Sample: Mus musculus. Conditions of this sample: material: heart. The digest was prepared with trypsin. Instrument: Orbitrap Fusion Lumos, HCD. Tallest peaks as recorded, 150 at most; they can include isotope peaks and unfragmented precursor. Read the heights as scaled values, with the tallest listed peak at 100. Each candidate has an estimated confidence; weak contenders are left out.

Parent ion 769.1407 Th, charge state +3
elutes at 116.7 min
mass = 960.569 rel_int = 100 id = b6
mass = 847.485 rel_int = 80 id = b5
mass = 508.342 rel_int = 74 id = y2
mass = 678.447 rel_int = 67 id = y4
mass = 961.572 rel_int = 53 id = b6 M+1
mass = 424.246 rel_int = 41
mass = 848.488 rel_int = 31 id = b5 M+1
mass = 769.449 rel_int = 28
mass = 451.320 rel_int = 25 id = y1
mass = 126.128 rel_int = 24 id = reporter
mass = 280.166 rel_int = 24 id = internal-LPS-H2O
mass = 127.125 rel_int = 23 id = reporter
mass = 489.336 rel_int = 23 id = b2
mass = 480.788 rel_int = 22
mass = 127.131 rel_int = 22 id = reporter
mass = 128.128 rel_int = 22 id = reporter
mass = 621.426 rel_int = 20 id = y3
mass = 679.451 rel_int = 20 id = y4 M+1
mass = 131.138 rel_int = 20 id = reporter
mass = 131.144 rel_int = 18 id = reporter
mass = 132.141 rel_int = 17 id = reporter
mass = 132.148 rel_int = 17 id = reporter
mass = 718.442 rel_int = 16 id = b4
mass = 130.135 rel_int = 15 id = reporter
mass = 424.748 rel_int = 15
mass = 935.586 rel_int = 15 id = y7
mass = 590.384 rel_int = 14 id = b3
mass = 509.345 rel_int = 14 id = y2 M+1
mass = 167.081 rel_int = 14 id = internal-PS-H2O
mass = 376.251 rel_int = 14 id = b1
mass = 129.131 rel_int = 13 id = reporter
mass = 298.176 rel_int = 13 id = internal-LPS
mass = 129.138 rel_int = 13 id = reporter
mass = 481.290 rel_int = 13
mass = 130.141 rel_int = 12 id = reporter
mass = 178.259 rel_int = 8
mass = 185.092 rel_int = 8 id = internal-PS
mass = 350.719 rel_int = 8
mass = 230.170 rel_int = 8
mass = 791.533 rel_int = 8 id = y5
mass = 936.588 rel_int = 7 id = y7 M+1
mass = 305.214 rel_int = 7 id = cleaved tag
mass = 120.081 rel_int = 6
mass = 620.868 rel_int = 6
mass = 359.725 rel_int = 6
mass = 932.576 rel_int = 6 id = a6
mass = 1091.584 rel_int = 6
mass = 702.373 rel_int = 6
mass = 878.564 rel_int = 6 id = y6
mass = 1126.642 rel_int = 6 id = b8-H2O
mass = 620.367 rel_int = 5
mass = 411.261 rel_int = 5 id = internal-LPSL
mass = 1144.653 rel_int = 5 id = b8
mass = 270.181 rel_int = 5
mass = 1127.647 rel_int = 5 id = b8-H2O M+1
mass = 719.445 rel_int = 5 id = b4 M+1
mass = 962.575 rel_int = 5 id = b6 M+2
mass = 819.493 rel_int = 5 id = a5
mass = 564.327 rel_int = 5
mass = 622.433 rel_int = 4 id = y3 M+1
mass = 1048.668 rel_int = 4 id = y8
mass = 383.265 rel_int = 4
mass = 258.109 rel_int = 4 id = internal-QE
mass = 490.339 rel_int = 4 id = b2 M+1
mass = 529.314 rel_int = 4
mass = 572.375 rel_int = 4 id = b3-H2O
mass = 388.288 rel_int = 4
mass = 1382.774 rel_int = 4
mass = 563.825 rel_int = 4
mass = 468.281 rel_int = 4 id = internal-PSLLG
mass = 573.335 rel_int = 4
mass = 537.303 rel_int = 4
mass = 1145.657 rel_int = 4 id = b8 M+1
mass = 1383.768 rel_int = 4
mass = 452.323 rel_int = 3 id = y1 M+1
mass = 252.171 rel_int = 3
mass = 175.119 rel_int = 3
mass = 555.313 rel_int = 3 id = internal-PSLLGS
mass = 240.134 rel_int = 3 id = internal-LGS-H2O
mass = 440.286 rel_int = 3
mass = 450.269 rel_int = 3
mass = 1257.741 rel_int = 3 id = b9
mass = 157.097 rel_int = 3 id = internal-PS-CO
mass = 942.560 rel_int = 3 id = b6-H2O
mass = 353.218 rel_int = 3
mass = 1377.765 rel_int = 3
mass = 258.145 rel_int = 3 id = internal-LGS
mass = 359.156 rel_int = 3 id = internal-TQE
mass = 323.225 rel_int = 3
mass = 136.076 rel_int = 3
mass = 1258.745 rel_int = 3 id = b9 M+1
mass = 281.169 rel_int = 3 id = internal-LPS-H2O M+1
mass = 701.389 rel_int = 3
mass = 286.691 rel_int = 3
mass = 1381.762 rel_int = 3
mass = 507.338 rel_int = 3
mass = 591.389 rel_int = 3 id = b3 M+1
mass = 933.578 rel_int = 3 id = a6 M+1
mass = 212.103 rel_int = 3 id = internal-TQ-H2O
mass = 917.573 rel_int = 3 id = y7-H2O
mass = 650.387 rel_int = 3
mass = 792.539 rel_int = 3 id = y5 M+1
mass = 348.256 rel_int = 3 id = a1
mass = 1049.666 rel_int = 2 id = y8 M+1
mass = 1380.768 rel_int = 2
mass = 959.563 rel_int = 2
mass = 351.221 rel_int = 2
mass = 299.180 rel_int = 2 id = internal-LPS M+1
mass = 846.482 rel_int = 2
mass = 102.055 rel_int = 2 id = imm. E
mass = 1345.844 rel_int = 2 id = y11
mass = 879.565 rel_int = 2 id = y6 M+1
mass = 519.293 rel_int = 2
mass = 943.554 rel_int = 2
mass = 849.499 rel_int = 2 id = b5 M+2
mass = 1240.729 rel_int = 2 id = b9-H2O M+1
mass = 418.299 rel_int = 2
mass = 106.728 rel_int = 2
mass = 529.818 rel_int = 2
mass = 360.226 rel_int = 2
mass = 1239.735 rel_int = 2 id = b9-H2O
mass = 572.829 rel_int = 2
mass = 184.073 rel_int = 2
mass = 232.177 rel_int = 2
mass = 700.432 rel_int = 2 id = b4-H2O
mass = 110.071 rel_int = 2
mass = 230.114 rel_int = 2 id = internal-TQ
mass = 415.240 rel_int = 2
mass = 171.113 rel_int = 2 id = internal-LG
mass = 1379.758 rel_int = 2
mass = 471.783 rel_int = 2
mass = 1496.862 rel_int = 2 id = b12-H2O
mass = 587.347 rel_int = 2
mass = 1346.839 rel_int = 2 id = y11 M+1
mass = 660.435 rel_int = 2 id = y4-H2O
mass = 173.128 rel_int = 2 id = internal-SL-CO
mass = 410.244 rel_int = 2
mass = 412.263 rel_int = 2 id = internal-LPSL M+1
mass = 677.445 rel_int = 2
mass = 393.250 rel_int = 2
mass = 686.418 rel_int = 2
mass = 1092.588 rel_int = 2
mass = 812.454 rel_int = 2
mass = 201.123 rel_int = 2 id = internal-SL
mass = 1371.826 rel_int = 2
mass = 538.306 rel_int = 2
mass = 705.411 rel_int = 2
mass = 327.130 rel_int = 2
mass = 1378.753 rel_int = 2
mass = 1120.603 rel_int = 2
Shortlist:
  (tmtpro)-AITQELPSLLGSIGLGK(tmtpro) 0.99
PTMs: a TMTpro tag on the N-terminus and a TMTpro tag on K17; Precursor mass error: +3.9 ppm; Bonds covered: 15 of 16; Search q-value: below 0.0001; Protein match: Sarcalumenin (Srl, Q7TQ48); Position in protein: 433-449; Residues whose order the peaks leave open: P7-S8